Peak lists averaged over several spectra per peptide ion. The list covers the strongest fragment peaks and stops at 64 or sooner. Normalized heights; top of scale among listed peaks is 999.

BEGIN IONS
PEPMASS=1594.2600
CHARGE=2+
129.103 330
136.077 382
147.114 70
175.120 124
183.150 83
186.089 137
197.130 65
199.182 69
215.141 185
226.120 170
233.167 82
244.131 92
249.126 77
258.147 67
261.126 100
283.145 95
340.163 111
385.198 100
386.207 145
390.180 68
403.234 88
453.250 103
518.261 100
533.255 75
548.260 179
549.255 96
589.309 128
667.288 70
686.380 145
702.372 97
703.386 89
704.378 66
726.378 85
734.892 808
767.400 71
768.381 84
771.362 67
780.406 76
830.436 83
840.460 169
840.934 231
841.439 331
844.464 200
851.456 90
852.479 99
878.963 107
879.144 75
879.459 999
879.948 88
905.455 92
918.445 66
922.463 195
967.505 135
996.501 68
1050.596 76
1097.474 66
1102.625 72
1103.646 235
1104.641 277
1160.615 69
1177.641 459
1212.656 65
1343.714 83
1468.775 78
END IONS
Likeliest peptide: YPGCLFIAAC[Carbamidomethyl]TFYPDPGHPIHQLADQQK - highly likely, 90%
Mods: carbamidomethylation on C10
Monoisotopic mass: 3186.5055 Da
Protein: HTH-type transcriptional regulator YjdC (yjdC, P0ACU7)
Position in protein: 95-122
Peak identities: 1177.641 y10, 136.077 Y immonium, 841.439 y15(2+) 13C, 129.103 y1-H2O, 840.934 y15(2+), 922.463 y16(2+), 386.207 y3-NH3, 967.505 y8, 261.126 b2, 518.261 y4, 403.234 y3, 830.436 y7, 1468.775 y13, 147.114 y1, 1160.615 y10-NH3, 258.147 y2-NH3

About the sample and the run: Source organism: Escherichia coli. Method used for fragmentation: HCD.